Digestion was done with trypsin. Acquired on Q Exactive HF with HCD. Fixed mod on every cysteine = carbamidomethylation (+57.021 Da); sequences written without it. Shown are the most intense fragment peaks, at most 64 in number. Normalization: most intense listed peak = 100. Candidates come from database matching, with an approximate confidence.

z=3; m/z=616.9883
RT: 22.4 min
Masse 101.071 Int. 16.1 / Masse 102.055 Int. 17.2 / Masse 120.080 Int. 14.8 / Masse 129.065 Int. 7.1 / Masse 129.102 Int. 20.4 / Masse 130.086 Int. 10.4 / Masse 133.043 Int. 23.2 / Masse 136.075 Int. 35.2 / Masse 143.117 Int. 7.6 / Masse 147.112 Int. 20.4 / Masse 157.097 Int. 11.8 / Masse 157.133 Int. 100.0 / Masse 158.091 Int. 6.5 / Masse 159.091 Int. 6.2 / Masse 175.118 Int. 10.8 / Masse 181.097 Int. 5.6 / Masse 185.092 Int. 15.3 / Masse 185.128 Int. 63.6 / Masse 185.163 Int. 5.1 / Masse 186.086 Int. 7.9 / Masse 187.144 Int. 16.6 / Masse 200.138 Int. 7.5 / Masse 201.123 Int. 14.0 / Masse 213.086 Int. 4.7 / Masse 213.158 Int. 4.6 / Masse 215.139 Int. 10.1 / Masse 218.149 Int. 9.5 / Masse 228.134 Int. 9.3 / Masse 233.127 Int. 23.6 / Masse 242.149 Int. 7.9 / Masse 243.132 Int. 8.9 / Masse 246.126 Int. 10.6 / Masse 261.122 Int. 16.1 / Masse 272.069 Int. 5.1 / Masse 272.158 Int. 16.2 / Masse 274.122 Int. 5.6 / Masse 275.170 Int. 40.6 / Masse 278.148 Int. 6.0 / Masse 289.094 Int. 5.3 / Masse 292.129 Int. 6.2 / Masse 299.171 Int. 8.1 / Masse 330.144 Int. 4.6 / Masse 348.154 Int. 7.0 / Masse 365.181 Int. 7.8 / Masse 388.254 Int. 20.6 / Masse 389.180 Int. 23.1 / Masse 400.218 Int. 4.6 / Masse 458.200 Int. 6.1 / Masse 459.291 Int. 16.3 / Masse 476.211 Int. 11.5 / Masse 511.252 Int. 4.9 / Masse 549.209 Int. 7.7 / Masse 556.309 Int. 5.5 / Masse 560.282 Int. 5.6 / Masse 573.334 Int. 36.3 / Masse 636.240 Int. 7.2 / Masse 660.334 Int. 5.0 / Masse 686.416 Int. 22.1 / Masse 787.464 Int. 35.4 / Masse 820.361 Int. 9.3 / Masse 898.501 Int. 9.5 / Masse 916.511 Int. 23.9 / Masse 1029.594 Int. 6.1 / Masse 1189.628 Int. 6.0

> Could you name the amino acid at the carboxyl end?
K, lysine.

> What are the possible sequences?
1. ALSPYQCLETLNALGAK, probability 99%

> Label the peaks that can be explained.
101.071: imm(Q); 102.055: imm(E); 129.065: internal-GA; 129.102: y1-H2O; 130.086: y1-NH3; 133.043: imm(C(cam)); 136.075: imm(Y); 147.112: y1; 157.097: internal-SP-CO; 157.133: a2; 158.091: internal-NA-CO; 185.092: internal-SP; 185.128: b2; 186.086: internal-NA; 187.144: internal-TL-CO; 200.138: y2-H2O; 201.123: y2-NH3; 215.139: internal-TL; 218.149: y2; 228.134: internal-LN; 233.127: internal-PY-CO; 242.149: internal-ALG; 243.132: internal-LE; 246.126: internal-CL-CO; 261.122: internal-PY; 272.158: b3; 274.122: internal-CL; 275.170: y3; 289.094: internal-QC; 292.129: internal-YQ; 299.171: internal-LNA; 330.144: internal-SPY-H2O; 348.154: internal-SPY; 388.254: y4; 389.180: internal-PYQ; 400.218: internal-TLNA; 459.291: y5; 476.211: internal-SPYQ; 549.209: internal-PYQC; 556.309: y6-NH3; 573.334: y6; 660.334: b6; 686.416: y7; 787.464: y8; 820.361: b7; 898.501: y9-H2O; 916.511: y9; 1029.594: y10; 1189.628: y11

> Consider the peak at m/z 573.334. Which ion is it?
The peak at m/z 573.334 is y6: the last 6 residues (NALGAK), charge 1+.